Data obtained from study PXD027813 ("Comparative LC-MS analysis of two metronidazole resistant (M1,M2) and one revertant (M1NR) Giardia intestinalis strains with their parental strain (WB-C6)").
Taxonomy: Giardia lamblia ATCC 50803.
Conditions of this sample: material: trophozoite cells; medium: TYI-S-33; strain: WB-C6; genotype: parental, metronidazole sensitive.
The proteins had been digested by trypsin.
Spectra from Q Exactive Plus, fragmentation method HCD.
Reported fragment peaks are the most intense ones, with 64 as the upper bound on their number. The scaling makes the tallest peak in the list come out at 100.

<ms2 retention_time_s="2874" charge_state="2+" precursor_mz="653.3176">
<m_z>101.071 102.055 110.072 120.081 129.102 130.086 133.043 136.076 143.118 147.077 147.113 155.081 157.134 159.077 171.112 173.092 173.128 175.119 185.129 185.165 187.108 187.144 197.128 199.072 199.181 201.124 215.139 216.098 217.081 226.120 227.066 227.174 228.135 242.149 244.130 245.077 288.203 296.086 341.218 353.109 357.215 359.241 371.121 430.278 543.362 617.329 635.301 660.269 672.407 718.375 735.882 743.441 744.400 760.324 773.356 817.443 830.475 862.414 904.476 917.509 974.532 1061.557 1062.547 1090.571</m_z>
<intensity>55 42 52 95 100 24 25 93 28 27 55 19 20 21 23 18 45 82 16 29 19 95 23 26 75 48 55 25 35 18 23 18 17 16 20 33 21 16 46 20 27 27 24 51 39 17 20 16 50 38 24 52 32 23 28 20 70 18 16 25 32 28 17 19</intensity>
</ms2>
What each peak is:
y1: 175.119
y2: 288.203
y3: 359.241
y4: 430.278
y5: 543.362
y6: 672.407
y7: 743.441
y8: 830.475
y9: 917.509
y10: 974.532
y11: 1061.557
b2: 245.077
b2-H2O: 227.066
b4-H2O: 371.121
a1: 102.055
a2: 217.081
Match: EDSGSSAEIAALR
How sure: 0.99
Mods: none
Formula: C52H88N16O23
Calculated mass: 1304.6208 Da
Error: -0.1 ppm
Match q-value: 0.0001
Source protein: Uncharacterized protein (GL50803_0016068, A8BHC2)
Location: 729-741
Species: Giardia intestinalis
Measured neutral mass: 1304.621 Da